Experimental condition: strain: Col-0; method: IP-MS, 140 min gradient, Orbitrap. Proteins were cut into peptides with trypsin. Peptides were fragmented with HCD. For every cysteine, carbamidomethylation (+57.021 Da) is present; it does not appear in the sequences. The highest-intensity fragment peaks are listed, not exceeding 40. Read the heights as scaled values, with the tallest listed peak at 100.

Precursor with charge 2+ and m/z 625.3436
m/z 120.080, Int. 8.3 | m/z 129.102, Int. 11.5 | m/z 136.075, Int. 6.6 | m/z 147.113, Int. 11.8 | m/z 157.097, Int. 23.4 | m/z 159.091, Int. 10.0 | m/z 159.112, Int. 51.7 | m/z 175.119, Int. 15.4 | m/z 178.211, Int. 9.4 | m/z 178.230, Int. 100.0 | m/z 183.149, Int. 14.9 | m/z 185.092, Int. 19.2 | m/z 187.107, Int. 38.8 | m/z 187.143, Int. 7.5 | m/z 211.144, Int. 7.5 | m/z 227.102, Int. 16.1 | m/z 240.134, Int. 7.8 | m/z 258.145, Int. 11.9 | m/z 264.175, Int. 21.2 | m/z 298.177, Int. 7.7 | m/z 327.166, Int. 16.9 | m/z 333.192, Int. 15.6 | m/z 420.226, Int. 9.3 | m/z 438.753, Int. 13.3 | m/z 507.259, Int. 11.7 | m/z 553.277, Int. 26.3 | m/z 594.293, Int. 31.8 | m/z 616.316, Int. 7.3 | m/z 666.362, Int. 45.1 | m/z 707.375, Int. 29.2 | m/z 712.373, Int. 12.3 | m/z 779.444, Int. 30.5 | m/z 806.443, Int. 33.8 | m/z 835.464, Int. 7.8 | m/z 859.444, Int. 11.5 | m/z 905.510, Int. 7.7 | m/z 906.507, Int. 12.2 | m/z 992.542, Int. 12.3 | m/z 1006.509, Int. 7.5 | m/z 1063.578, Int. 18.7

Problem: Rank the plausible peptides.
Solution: SVASVVISSCLK (prob. 0.99)

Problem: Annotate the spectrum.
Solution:
y1-H2O: 129.102
y1: 147.113
a2: 159.112
b2: 187.107
b3-H2O: 240.134
b3: 258.145
b4-H2O: 327.166
y3: 420.226
y4: 507.259
y5: 594.293
y6: 707.375
y7: 806.443
y8: 905.510
y9: 992.542
y10: 1063.578